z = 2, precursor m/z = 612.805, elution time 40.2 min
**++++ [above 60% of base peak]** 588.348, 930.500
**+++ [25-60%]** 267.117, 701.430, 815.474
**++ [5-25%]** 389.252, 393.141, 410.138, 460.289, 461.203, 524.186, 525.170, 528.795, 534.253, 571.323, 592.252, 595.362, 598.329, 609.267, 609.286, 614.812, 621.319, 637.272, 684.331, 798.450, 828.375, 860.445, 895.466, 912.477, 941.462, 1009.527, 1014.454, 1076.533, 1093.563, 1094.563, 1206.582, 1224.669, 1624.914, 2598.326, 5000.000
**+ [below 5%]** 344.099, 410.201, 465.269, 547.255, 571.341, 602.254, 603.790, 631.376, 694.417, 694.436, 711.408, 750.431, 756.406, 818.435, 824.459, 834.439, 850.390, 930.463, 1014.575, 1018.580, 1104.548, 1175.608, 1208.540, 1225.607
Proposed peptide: MYDNIQATIR
Probability: 99%
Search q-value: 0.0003
Neutral mass: 1223.595 Da
Peak labels:
267.117: a2
389.252: y3
393.141: YDN internal
410.138: b3
460.289: y4
524.186: b4
571.323: y5-NH3
588.348: y5
609.267: a5
637.272: b5
701.430: y6
798.450: y7-NH3
815.474: y7
930.500: y8
1076.533: y9-NH3
1093.563: y9

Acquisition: The biological source of the sample is Adineta vaga. Experimental condition: material: whole animal soluble protein extract. Digestion enzyme: trypsin. The mass spectrometer was timsTOF Pro.